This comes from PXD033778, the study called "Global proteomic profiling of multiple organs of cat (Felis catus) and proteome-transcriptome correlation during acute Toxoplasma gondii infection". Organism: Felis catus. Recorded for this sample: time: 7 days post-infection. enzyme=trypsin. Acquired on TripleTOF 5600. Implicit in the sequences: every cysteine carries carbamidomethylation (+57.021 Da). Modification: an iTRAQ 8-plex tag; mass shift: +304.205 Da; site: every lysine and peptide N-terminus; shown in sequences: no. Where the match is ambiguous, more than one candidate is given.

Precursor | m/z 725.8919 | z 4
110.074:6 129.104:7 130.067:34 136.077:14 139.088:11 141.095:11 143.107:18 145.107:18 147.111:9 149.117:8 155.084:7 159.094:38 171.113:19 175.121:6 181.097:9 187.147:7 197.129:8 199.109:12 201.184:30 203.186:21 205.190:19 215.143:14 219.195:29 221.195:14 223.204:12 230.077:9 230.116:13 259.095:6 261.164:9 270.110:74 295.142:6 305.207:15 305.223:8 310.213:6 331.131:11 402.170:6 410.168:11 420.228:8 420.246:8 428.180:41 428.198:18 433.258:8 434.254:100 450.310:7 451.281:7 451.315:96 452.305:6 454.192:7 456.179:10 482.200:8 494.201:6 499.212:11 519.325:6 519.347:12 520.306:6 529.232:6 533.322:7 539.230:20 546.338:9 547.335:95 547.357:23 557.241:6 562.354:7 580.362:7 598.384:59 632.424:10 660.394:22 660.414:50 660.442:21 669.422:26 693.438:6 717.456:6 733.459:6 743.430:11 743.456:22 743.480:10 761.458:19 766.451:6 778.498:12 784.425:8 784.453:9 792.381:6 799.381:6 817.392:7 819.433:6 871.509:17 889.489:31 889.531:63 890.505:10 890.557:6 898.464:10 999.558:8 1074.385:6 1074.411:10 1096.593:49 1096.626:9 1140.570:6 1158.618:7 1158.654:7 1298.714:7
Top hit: ELLTQPGDWTLFVPTNDAFK
How sure: very strong, 99%
Modified residues: only the fixed ones | Formula: C121[13C]14H206N30[15N]2O38 | Precursor error: -6.8 ppm | Intensity explained: 49% | Bonds covered: 12 of 19 | Protein match: Periostin (POSTN, A0ABI7ZPA9) | Protein positions: 523-542 | Precursor neutral mass: 2899.538 Da
Peaks accounted for: y1 = 451.315 | y2 = 598.384 | y3 = 669.422 | y4 = 784.453 | y6 = 999.558 | y7 = 1096.593 | b1 = 434.254 | b2 = 547.335 | b3 = 660.414 | b4 = 761.458 | b5 = 889.531 | b8 = 1158.618 | y4-H2O = 766.451 | b4-H2O = 743.456 | b5-H2O = 871.509 | a2 = 519.347 | a3 = 632.424 | int. PT-CO = 171.113 | int. PT-H2O = 181.097 | int. VP = 197.129 | int. PT = 199.109 | int. ND = 230.077 | int. PGD = 270.110 | int. PTNDA = 499.212 | imm. W = 159.094